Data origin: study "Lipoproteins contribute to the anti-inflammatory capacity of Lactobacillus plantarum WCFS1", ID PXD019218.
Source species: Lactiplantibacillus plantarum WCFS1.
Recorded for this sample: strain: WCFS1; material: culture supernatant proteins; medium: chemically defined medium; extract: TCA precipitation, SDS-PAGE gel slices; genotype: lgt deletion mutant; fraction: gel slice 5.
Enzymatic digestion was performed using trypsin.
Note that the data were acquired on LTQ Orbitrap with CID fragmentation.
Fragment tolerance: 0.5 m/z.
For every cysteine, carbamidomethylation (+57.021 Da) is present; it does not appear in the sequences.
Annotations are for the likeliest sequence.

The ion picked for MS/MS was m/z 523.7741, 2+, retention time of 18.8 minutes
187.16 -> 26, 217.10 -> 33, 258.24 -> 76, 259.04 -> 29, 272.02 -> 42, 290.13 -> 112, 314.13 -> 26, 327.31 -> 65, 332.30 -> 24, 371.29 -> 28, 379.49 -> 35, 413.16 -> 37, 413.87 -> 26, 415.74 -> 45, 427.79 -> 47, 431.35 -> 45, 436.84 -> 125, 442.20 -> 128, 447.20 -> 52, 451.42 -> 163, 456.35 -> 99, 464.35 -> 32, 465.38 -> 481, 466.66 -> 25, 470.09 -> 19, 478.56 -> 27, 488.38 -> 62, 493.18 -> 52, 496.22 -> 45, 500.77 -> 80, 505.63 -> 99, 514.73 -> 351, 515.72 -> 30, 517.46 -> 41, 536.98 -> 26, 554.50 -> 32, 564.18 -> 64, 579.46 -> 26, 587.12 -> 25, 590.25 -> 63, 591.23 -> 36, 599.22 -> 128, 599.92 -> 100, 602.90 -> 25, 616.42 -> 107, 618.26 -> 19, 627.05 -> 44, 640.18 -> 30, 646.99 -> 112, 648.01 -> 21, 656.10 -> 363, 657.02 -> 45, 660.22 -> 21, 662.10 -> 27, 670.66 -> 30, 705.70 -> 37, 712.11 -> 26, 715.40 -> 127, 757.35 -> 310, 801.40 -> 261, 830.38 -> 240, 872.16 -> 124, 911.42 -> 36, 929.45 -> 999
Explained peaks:
217.10  y2
332.30  y3
431.35  y4
757.35  y7
436.84  y8++
290.13  b3
488.38  b5
616.42  b6
715.40  b7
830.38  b8
929.45  b9
465.38  b9++
314.13  y3-H2O
413.16  y4-H2O
272.02  b3-H2O
470.09  b5-H2O
599.22  b6-NH3
911.42  b9-H2O
514.73  precursor-H2O++
Candidate: SSDPTKVDVV (very strong)
Chemical formula: C44H75N11O18 | Monoisotopic mass: 1045.5292 Da | Explained intensity: 54% | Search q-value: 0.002 | Protein's organism: Lactiplantibacillus plantarum | Neutral mass: 1045.534 Da | Peptide ends: one end was not made by the enzyme | Residues the ladder does not order: P4-T5